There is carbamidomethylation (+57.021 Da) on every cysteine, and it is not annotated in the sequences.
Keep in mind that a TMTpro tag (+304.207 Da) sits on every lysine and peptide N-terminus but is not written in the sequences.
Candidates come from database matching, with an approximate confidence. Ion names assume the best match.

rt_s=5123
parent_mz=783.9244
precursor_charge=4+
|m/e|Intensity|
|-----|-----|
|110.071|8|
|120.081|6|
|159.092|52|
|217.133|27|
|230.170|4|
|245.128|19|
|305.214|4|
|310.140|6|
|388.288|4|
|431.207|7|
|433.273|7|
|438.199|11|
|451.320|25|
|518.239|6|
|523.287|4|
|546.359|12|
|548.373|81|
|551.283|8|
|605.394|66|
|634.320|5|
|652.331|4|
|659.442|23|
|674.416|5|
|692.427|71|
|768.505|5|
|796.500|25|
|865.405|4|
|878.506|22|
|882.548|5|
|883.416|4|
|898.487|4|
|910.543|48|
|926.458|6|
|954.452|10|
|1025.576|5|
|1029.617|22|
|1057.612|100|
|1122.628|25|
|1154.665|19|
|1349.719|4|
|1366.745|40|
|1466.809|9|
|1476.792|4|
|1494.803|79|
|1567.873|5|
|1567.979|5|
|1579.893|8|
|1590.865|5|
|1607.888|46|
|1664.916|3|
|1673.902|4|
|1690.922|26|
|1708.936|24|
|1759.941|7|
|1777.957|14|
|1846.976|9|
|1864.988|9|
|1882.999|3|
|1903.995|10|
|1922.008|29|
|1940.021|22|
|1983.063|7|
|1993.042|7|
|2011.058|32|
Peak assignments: 110.071 [Imm-H], 120.081 [Imm-F], 159.092 [Imm-W], 217.133 [int. FP-CO], 245.128 [int. FP], 305.214 [tag ion], 310.140 [int. PPD], 431.207 [int. PFW], 433.273 [b1], 438.199 [int. PPDQ], 451.320 [y1], 518.239 [int. PFWS], 546.359 [b2], 548.373 [y2], 551.283 [int. PPDQL], 605.394 [y3], 652.331 [int. PPDQLT], 659.442 [b3], 674.416 [y4-H2O], 692.427 [y4], 768.505 [a4], 796.500 [b4], 878.506 [y5], 882.548 [a5], 898.487 [b13²⁺], 910.543 [b5], 1025.576 [y6], 1029.617 [a6], 1057.612 [b6], 1122.628 [y7], 1154.665 [b7], 1349.719 [b9-NH3], 1366.745 [b9], 1466.809 [a10], 1476.792 [b10-H2O], 1494.803 [b10], 1579.893 [a11], 1590.865 [b11-NH3], 1607.888 [b11], 1690.922 [b12-H2O], 1708.936 [b12], 1777.957 [b13-H2O], 1864.988 [b14-H2O], 1882.999 [b14], 1922.008 [b15-H2O], 1940.021 [b15], 1983.063 [a16], 1993.042 [b16-H2O], 2011.058 [b16]
Suggested sequence: QLLHNFPPDQLTSSGAPFWSGPK
Probability correct: 99%
Other possibilities: n/a
Mods: only the fixed ones
Monoisotopic mass: 3131.6690 Da
Intensity explained: 93%
Cleavages seen: 21 of 22
Protein: Ubiquitin-like modifier-activating enzyme 1 (Uba1, Q5U300)
Protein's organism: Rattus norvegicus

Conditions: Source species: Rattus norvegicus. The sample: material: hippocampus; time: young adult (8 weeks old at start); tmt mix: ethanol gavage and water gavage rats; fraction: 15. The protein sample was treated with trypsin for digestion. Spectrometer: Q Exactive HF.